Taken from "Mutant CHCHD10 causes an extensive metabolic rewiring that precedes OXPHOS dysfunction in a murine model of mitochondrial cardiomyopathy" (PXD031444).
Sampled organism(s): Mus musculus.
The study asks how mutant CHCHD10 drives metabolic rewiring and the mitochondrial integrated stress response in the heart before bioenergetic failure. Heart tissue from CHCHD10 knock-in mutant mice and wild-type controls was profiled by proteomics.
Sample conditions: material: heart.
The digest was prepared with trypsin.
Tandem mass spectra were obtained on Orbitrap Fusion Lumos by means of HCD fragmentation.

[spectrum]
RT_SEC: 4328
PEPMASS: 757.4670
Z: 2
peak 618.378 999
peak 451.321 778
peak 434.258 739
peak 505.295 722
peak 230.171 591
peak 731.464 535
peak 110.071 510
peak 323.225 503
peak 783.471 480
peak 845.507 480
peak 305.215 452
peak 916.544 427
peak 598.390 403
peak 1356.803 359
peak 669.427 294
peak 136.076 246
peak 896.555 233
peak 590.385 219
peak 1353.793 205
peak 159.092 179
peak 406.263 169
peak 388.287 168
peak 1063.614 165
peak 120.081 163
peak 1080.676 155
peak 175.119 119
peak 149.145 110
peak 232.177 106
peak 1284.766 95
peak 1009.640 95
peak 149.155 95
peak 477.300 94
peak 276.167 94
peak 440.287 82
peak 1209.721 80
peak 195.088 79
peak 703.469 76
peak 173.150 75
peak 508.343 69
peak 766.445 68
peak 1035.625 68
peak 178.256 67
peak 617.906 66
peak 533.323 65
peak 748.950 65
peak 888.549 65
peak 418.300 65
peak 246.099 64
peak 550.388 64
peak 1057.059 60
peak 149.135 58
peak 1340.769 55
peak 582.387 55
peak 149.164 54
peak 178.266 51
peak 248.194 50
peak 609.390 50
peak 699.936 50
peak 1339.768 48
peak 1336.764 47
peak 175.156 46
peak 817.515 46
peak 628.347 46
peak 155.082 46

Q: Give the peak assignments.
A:
618.38: b3
451.32: y1
434.26: b1
505.30: b2
731.46: b4
783.47: y4
845.51: b5
305.22: tag ion
916.54: b6
598.39: y2
669.43: y3
896.56: y5
590.39: a3
406.26: a1
1063.61: b7
120.08: imm. F
1080.68: y7
1009.64: y6
477.30: a2
703.47: a4
766.45: y4-NH3
1035.63: a7
748.95: parent-NH3^2
888.55: a6
817.52: a5

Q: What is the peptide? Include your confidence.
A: [+304.2071]-EALINAFK[+304.2071] (confidence 99%)

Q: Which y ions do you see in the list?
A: y1, y2, y3, y4, y5, y6 and y7.